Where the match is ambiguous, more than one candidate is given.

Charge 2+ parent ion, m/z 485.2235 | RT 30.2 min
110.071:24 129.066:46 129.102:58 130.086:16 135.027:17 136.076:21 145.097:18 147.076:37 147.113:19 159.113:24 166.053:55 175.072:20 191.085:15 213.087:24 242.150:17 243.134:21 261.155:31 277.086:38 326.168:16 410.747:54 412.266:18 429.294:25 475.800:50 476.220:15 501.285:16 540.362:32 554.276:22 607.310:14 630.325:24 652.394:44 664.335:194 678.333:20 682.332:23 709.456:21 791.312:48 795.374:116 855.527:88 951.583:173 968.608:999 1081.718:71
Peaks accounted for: y1 +M(ox) at 166.053, y5 at 607.310, y6 +G at 664.335, y7 +M at 795.374, b2 +SS at 175.072, y2-H2O at 277.086, a2 at 147.076, precursor-H2O(2+) at 476.220
Proposed peptide: SSMGKALEM(ox), 99%
Precursor error: +1.8 ppm; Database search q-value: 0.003; Order not shown by the fragments: K5-E8

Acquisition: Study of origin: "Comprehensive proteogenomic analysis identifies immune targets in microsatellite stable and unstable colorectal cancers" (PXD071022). Species: Homo sapiens. Digestion enzyme: none used. Which instrument? Orbitrap Ascend.